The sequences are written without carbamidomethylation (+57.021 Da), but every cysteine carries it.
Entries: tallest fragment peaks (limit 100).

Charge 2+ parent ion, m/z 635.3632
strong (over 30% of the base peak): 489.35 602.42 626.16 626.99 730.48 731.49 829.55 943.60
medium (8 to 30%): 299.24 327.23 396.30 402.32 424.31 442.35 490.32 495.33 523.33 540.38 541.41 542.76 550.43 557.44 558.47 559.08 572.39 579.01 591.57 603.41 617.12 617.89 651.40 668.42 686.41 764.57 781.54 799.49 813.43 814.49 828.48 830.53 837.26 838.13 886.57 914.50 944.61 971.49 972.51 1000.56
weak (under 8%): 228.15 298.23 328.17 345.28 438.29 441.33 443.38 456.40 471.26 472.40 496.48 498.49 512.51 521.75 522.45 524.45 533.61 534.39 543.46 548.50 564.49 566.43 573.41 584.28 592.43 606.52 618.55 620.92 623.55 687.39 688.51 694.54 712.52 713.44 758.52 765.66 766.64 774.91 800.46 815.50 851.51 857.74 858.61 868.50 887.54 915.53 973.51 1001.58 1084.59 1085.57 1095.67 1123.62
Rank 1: LGGVNVQLSGGLR - confident, 99%
PTMs: none
Formula: C54H96N18O17
Precursor error: -6.5 ppm
Bonds covered: 11 of 12
Marked peaks: y7 = 730.48, y9 = 943.60, precursor-H2O^2+ = 626.16, y5 = 489.35, y6 = 602.42, y8 = 829.55, y7 M+1 = 731.49, y9 M+1 = 944.61, b6-NH3 = 523.33, y4 = 402.32, b6 = 540.38, b5-NH3 = 424.31, a4 = 299.24, y8 M+1 = 830.53, b8 = 781.54, b8-NH3 = 764.57, b7-NH3 = 651.40, b7 = 668.42, b4 = 327.23, y11^2+ = 550.43, y6 M+1 = 603.41, y12^2+ = 579.01, y5 M+1 = 490.32, b6 M+1 = 541.41, b9 = 868.50, b5 = 441.33, y7-NH3 = 713.44, b3 = 228.15, b6-NH3 M+1 = 524.45, b8-NH3 M+1 = 765.66, y3 = 345.28, b9-NH3 = 851.51, b12 = 1095.67, y7-H2O = 712.52

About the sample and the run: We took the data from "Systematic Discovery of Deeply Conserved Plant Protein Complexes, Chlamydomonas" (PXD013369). The specimen is from Chlamydomonas reinhardtii. Co-fractionation mass spectrometry (CF-MS) of Chlamydomonas reinhardtii native protein extracts, used to find conserved plant protein complexes. Whole-organism extract of strain UTEX 90 was separated by size exclusion and by ion exchange chromatography. An attempted nuclear extract of the cell-wall-less strain UTEX 2337 was separated by size exclusion. Each fraction was analysed by LC-MS/MS. Experimental condition: run type: fraction series; strain: UTEX 2337 (cell wall-less); material: whole cells; extract: nuclear extract (CelLytic PN kit); method: size exclusion fractionation (BioSep-SEC-s4000), Orbitrap Fusion; fraction: 34. Proteins were proteolysed with trypsin. The fragment scans are low resolution (about ±0.5 m/z).